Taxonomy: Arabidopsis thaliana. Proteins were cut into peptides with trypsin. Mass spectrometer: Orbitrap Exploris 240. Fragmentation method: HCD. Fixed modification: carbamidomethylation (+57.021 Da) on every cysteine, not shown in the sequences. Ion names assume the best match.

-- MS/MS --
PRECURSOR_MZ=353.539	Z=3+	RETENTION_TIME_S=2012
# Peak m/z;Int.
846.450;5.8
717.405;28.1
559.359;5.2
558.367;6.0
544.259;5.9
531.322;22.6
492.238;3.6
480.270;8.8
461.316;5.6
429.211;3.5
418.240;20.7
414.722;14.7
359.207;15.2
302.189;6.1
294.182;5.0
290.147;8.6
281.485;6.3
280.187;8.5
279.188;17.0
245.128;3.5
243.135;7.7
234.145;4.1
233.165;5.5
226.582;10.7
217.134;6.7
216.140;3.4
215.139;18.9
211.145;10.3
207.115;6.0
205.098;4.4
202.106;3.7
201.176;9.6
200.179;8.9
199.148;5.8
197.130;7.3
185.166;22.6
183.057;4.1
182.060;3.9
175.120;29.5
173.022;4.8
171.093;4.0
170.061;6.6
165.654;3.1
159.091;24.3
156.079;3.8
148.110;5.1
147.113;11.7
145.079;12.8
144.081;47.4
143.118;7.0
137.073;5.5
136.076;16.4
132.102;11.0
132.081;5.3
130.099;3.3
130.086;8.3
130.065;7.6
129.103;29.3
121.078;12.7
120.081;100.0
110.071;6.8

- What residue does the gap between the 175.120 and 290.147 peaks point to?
  With a residue mass of 115.027, aspartate (D) matches the gap of 115.027.

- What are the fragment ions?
  y1 at 175.120, y2 at 290.147, y3 at 418.240, y4 at 531.322, y5 at 717.405, y5(2+) at 359.207, y6 at 846.450, y7(2+) at 480.270, y6-H2O(2+) at 414.722, a2 at 185.166, int(LEW) at 429.211, immonium W at 159.091

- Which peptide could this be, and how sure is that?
  VLEWLKDR, probability 0.99

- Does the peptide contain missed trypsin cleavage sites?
  1 missed, following K6.

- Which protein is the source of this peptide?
  Trigger factor-like protein TIG, Chloroplastic (TIG, Q8S9L5), residues 532 to 539; number of other genes with the same peptide: 1.

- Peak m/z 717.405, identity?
  Peak m/z 717.405 -> y5: the last 5 residues (WLKDR), charge 1+.

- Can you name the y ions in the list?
  y1, y2, y3, y4, y5, y6 and y7.